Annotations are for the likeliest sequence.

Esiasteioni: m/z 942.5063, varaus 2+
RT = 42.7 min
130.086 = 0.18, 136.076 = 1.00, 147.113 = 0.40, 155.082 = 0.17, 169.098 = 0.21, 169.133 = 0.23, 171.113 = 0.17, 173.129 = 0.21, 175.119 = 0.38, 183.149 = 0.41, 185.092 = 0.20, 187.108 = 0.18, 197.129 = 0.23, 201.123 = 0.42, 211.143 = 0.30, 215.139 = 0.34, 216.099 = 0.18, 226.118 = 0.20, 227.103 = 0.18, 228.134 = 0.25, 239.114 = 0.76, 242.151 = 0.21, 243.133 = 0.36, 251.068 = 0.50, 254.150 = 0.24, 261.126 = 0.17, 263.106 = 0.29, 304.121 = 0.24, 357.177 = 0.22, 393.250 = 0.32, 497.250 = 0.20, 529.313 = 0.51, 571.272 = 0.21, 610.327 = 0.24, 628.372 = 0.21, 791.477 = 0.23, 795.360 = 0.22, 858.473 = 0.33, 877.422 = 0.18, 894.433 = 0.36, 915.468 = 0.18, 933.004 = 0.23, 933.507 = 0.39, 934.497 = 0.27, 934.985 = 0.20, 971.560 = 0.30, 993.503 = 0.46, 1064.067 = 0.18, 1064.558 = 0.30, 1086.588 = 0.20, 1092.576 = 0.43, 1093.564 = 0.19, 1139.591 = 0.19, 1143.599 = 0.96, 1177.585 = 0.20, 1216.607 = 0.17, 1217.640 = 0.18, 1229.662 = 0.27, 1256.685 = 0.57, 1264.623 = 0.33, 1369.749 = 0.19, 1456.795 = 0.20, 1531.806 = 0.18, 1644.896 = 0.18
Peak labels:
175.119	y1
529.313	y5
628.372	y6
858.473	y8
971.560	y9
1086.588	y10
1143.599	y11
1256.685	y12
1369.749	y13
1456.795	y14
243.133	b2
357.177	b3
610.327	b6-H2O
215.139	a2
933.507	p-H2O^2
Proposed sequence: LENASLLGDLTEVPVASR 0.99
Molecular formula: C81H138N22O29 | Calculated monoisotopic mass: 1883.0000 Da | Intensity explained: 29% | Neutral mass: 1882.998 Da | Order taken from the database: L1-E2, T11-E12, P14-S17

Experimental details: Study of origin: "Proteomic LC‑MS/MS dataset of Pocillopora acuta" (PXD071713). Sample organism: Pocillopora acuta. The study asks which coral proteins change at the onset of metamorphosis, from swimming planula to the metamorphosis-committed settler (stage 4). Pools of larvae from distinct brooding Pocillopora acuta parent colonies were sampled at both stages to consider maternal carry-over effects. Experimental condition: material: whole larvae (pool of 10); time: planula larva. Digestion: trypsin. Instrument used: Q Exactive HF. Fragmentation used: HCD.